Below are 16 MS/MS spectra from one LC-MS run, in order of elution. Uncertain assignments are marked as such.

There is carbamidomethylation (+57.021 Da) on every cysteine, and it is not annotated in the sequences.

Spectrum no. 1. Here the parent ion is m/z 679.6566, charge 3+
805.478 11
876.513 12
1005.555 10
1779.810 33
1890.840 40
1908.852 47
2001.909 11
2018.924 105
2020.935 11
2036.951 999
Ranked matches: not identified

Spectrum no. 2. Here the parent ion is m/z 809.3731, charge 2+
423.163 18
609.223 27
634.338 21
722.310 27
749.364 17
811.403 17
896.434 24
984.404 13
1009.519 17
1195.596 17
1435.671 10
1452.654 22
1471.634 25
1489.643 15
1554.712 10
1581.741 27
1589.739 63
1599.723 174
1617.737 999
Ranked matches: {"[Formyl]-HQEGEIFDTEKEK": "40%", "other": "60%"}
Explained peaks:
m/z 1617.737: parent
m/z 609.223: b5
m/z 722.310: b6
m/z 1471.634: b12
m/z 896.434: y7
m/z 634.338: y5
m/z 423.163: b3
m/z 1195.596: y10
m/z 749.364: y6
m/z 1009.519: y8
m/z 984.404: b8
m/z 1435.671: y12-NH3

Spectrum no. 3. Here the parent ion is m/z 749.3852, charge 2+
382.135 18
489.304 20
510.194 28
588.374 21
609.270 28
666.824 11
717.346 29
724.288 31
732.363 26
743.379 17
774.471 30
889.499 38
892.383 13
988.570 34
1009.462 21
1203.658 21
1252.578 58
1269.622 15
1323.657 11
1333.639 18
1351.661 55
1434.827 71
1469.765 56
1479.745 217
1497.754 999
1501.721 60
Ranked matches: {"[Formyl]-HESQVDSVVKDVK": "85%", "other": "15%"}
Explained peaks:
m/z 1497.754: parent
m/z 1252.578: b11
m/z 1351.661: b12
m/z 889.499: y8
m/z 988.570: y9
m/z 724.288: b6
m/z 774.471: y7
m/z 609.270: b5
m/z 510.194: b4
m/z 1203.658: y11
m/z 588.374: y5
m/z 1009.462: b9
m/z 489.304: y4
m/z 382.135: b3
m/z 1333.639: b12-H2O
m/z 892.383: b8-H2O
m/z 1323.657: a12

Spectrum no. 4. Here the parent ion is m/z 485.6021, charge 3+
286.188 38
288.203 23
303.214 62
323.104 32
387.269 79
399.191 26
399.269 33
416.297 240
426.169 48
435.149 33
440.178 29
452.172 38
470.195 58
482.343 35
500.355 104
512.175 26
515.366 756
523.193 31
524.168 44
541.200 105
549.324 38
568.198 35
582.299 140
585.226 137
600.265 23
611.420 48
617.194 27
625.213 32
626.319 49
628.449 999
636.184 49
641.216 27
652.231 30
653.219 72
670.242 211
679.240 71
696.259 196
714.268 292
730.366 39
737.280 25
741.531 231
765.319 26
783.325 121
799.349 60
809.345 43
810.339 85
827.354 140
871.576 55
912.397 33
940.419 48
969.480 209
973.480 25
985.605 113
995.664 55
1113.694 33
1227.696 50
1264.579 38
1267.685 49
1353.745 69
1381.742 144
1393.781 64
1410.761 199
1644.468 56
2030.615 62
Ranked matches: {"TS[Dehydrated]GNQDEILVIRK": "50%", "T[Dehydrated]SGNQDEILVIRK": "35%"}
The peaks do not settle the modification site.
Explained peaks (best match):
m/z 628.449: y5
m/z 515.366: y4
m/z 714.268: b7
m/z 416.297: y3
m/z 741.531: y6
m/z 696.259: b7-H2O
m/z 827.354: b8
m/z 585.226: b6
m/z 985.605: y8
m/z 1353.745: y12
m/z 303.214: y2
m/z 470.195: b5
m/z 1227.696: y10
m/z 1267.685: y11-NH3
m/z 611.420: y5-NH3
m/z 809.345: b8-H2O
m/z 286.188: y2-NH3
m/z 568.198: b6-NH3
m/z 482.343: internal LVIR
m/z 399.269: y3-NH3

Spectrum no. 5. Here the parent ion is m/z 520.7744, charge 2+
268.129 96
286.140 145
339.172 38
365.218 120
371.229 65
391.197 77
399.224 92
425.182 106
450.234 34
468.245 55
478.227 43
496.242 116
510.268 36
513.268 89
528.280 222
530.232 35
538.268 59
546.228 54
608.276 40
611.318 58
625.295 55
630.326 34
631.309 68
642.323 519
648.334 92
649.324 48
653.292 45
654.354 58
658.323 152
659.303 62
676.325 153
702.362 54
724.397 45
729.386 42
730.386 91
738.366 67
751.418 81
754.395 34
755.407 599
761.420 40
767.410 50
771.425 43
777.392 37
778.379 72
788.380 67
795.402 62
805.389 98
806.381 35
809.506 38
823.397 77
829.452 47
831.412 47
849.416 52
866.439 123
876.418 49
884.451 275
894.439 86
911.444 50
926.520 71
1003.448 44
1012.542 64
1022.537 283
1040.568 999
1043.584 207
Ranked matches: {"[Formyl]-KELNYFAK": "90%"}
Explained peaks:
m/z 755.407: y6
m/z 642.323: y5
m/z 884.451: y7
m/z 528.280: y4
m/z 676.325: b5
m/z 658.323: b5-H2O
m/z 286.140: b2
m/z 866.439: y7-H2O
m/z 365.218: y3
m/z 496.242: b4-NH3
m/z 425.182: internal NYF
m/z 805.389: b6-H2O
m/z 268.129: b2-H2O
m/z 399.224: b3
m/z 648.334: a5
m/z 513.268: b4
m/z 894.439: b7
m/z 391.197: internal LNY
m/z 823.397: b6
m/z 371.229: a3
m/z 659.303: b5-NH3
m/z 795.402: a6
m/z 538.268: internal LNYF
m/z 625.295: y5-NH3
m/z 876.418: b7-H2O
m/z 510.268: y4-H2O

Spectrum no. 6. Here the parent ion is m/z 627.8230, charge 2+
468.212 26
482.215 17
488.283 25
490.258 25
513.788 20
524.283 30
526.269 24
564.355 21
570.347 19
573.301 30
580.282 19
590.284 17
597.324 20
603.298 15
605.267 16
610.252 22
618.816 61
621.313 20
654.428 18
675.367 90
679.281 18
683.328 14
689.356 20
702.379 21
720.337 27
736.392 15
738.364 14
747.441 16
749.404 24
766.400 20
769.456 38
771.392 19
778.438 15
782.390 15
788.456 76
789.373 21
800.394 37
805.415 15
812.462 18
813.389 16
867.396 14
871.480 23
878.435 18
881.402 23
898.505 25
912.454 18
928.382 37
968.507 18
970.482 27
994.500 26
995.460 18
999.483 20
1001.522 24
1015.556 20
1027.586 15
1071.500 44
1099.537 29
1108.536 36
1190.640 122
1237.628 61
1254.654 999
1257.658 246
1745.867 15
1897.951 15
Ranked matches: {"K[Formyl]YM[Oxidation]LSVDNLK": "20%", "[Formyl]-KYM[Oxidation]LSVDNLK": "10%", "other": "70%"}
The peaks do not settle the modification site.
Explained peaks (best match):
m/z 675.367: y6
m/z 788.456: y7
m/z 618.816: parent-H2O^2
m/z 1108.536: b9
m/z 881.402: b7
m/z 702.379: b6-CH4SO
m/z 580.282: b4
m/z 995.460: b8

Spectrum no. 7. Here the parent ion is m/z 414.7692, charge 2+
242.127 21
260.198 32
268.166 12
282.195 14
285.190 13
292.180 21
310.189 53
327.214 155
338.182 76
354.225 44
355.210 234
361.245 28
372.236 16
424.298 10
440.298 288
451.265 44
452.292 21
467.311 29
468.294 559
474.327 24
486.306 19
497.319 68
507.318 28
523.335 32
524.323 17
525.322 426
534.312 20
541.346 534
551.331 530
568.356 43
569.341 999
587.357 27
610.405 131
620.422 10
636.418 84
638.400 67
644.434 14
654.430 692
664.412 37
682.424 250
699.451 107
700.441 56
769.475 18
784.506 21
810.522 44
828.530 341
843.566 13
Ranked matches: {"[Formyl]-RGILTLK": "85%", "other": "15%"}
Explained peaks:
m/z 569.341: b5
m/z 654.430: a6
m/z 468.294: b4
m/z 541.346: a5
m/z 551.331: b5-H2O
m/z 828.530: parent
m/z 440.298: a4
m/z 682.424: b6
m/z 355.210: b3
m/z 327.214: a3
m/z 338.182: b3-NH3
m/z 451.265: b4-NH3
m/z 664.412: b6-H2O
m/z 260.198: y2
m/z 361.245: y3
m/z 474.327: y4
m/z 242.127: b2
m/z 644.434: y6

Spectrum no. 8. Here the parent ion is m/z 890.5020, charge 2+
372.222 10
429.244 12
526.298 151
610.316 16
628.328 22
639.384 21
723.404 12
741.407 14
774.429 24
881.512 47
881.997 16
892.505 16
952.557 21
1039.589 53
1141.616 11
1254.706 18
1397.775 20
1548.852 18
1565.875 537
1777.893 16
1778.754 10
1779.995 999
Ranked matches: {"TLPASSALSANKIPGPQK": "99%"}
Explained peaks:
m/z 1779.995: parent
m/z 1565.875: y16
m/z 526.298: y5
m/z 1039.589: y10
m/z 881.512: y8
m/z 774.429: y16-H2O^2
m/z 628.328: b7
m/z 952.557: y9
m/z 639.384: y6
m/z 1397.775: y14
m/z 1548.852: y16-NH3
m/z 1254.706: b13
m/z 610.316: b7-H2O
m/z 881.997: parent-NH3^2
m/z 741.407: b8
m/z 723.404: b8-H2O
m/z 429.244: y4
m/z 1141.616: b12
m/z 372.222: y3

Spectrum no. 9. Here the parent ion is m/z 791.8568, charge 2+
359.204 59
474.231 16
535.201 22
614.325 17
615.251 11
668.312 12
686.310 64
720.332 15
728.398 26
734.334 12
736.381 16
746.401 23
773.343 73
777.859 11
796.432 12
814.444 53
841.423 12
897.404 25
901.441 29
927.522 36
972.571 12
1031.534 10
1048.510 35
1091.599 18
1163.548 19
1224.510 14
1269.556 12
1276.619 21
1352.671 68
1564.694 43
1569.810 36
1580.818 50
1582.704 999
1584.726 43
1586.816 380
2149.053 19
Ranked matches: {"[Formyl]-YDLDFKSPDDPSR": "85%", "other": "15%"}
Explained peaks:
m/z 1582.704: parent
m/z 773.343: y7
m/z 686.310: y6
m/z 359.204: y3
m/z 1048.510: y9
m/z 901.441: y8
m/z 897.404: b7
m/z 535.201: b4
m/z 1276.619: y11
m/z 1163.548: y10
m/z 474.231: y4
m/z 1224.510: b10

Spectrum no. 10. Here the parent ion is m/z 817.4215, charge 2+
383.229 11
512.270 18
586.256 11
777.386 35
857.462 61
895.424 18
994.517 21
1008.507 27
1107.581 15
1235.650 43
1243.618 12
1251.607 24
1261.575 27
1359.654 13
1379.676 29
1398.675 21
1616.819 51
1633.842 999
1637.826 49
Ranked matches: {"[Formyl]-LIQEQHPEEELIK": "85%", "other": "15%"}
Explained peaks:
m/z 1633.842: parent
m/z 857.462: y7
m/z 777.386: b6
m/z 1379.676: y11
m/z 1261.575: b10
m/z 1251.607: y10
m/z 994.517: y8
m/z 512.270: b4
m/z 383.229: b3

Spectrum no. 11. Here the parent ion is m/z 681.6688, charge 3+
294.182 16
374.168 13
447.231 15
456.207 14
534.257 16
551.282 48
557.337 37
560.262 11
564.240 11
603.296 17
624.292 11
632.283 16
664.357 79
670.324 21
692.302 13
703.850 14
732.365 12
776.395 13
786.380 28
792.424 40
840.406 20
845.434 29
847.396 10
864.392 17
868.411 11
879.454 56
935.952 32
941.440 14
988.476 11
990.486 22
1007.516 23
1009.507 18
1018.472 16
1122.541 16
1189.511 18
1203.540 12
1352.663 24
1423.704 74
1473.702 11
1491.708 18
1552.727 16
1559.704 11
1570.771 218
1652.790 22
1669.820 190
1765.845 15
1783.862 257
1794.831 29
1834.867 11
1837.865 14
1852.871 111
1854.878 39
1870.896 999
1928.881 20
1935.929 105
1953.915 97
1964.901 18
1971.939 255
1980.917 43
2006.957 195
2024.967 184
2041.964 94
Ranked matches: {"ATSNVFAMVDQSQIQEFK": "75%", "other": "25%"}
Explained peaks:
m/z 1870.896: y16
m/z 1783.862: y15
m/z 1971.939: y17
m/z 1570.771: y13
m/z 1669.820: y14
m/z 1852.871: y16-H2O
m/z 1953.915: y17-H2O
m/z 664.357: y5
m/z 1423.704: y12
m/z 879.454: y7
m/z 551.282: y4
m/z 792.424: y6
m/z 935.952: y16^2
m/z 1352.663: y11
m/z 1007.516: y8
m/z 990.486: y8-NH3
m/z 1652.790: y14-NH3
m/z 1552.727: y13-H2O
m/z 294.182: y2
m/z 1122.541: y9
m/z 534.257: y4-NH3
m/z 1018.472: b10-H2O
m/z 1765.845: y15-H2O
m/z 456.207: b5-NH3
m/z 374.168: b4

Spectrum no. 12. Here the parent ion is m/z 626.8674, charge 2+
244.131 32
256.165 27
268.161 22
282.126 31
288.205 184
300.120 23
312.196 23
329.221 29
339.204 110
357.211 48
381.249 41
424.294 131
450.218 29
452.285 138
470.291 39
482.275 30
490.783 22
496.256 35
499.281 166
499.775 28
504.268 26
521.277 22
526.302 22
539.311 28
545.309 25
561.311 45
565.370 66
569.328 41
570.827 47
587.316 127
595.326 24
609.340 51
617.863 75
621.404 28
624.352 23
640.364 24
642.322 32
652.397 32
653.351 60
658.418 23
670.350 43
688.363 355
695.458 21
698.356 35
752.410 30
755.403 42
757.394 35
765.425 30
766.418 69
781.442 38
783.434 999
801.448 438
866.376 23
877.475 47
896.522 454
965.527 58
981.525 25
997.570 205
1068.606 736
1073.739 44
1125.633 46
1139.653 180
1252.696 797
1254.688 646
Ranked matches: unknown

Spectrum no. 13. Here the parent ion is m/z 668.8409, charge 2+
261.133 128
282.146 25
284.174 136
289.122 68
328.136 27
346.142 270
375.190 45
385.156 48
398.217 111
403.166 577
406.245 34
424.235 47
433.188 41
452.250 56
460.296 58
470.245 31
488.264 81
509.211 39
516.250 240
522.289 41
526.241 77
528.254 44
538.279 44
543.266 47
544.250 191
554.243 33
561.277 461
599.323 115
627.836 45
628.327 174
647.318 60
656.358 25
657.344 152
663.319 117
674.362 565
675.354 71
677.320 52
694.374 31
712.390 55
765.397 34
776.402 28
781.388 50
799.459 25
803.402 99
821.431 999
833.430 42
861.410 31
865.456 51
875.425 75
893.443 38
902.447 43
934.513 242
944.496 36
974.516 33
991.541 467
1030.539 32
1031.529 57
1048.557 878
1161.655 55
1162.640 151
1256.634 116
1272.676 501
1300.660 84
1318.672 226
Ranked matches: {"[Formyl]-M[Oxidation]IGGLFIYNHK": "90%"}
Explained peaks:
m/z 821.431: y6
m/z 1048.557: y9
m/z 403.166: b4
m/z 674.362: y5
m/z 991.541: y8
m/z 561.277: y4
m/z 346.142: b3
m/z 934.513: y7
m/z 516.250: b5
m/z 544.250: y4-NH3
m/z 657.344: y5-NH3
m/z 284.174: y2
m/z 663.319: b6
m/z 599.323: b6-CH4SO
m/z 398.217: y3
m/z 289.122: b2
m/z 1031.529: y9-NH3
m/z 452.250: b5-CH4SO
m/z 1161.655: y10
m/z 385.156: b4-H2O
m/z 543.266: y4-H2O
m/z 528.254: internal IYNH
m/z 974.516: y8-NH3
m/z 776.402: b7
m/z 328.136: b3-H2O
m/z 282.146: b3-CH4SO

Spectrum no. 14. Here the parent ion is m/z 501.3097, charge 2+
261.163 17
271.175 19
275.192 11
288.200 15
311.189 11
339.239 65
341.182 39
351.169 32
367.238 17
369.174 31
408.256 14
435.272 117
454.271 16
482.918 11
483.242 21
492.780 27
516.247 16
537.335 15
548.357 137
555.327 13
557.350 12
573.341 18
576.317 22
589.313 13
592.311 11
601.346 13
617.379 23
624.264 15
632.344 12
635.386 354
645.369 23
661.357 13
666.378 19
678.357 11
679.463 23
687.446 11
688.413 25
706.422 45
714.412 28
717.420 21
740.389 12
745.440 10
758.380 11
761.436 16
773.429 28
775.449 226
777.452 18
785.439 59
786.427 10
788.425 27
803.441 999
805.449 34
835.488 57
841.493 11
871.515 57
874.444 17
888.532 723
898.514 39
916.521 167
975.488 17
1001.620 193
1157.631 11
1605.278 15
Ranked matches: {"LIS[Dehydrated]ASLFLR": "90%"}
Explained peaks:
m/z 888.532: y8
m/z 635.386: y5
m/z 775.449: y7
m/z 1001.620: parent
m/z 548.357: y4
m/z 435.272: y3
m/z 339.239: a4
m/z 871.515: y8-NH3
m/z 706.422: y6
m/z 341.182: internal IS[Dehydrated]AS
m/z 714.412: b7
m/z 688.413: y6-H2O
m/z 617.379: y5-H2O
m/z 271.175: y2-NH3
m/z 367.238: b4
m/z 454.271: b5
m/z 288.200: y2

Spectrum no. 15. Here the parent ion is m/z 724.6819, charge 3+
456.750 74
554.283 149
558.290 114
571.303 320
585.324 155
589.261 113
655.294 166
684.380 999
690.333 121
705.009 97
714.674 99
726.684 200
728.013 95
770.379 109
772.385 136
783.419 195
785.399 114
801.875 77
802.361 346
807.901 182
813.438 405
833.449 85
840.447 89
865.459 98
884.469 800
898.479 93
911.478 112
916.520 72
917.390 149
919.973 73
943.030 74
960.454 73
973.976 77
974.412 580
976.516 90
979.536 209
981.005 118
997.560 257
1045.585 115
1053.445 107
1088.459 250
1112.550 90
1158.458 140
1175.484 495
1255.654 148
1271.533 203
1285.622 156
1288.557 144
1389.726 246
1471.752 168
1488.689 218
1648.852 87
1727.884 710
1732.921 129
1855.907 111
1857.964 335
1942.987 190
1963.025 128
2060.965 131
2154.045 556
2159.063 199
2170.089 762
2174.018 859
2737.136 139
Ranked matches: {"VTEQLIEAISNGDFESYT[Formyl]K": "45%", "VTEQLIEAISNGDFES[Formyl]YTK": "40%", "other": "15%"}
The peaks do not settle the modification site.
Explained peaks (best match):
m/z 884.469: b8
m/z 974.412: y8
m/z 1175.484: y10
m/z 813.438: b7
m/z 802.361: y6
m/z 571.303: b5
m/z 997.560: b9
m/z 1088.459: y9
m/z 979.536: b9-H2O
m/z 1271.533: y11-NH3
m/z 655.294: y5
m/z 917.390: y7
m/z 554.283: b5-NH3
m/z 1255.654: b12
m/z 1288.557: y11
m/z 1158.458: y10-NH3

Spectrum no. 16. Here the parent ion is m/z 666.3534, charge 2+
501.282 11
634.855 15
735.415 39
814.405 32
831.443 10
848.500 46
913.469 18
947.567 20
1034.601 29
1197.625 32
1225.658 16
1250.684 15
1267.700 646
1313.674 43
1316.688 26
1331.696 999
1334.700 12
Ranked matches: {"[Formyl]-LM[Oxidation]LVEEELRR": "40%", "other": "60%"}
Explained peaks:
m/z 1331.696: parent
m/z 814.405: y6-NH3
m/z 913.469: y7-NH3
m/z 501.282: b4
m/z 831.443: y6

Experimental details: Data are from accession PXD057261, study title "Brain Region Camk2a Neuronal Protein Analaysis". organism=Mus musculus. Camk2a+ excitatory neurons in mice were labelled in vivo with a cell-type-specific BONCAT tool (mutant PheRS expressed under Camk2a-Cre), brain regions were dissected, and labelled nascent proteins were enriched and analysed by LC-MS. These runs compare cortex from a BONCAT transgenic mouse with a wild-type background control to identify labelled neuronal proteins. Sample details: extract: BONCAT-labelled protein enrichment (DBCO beads). enzyme=trypsin. The instrument was timsTOF Pro.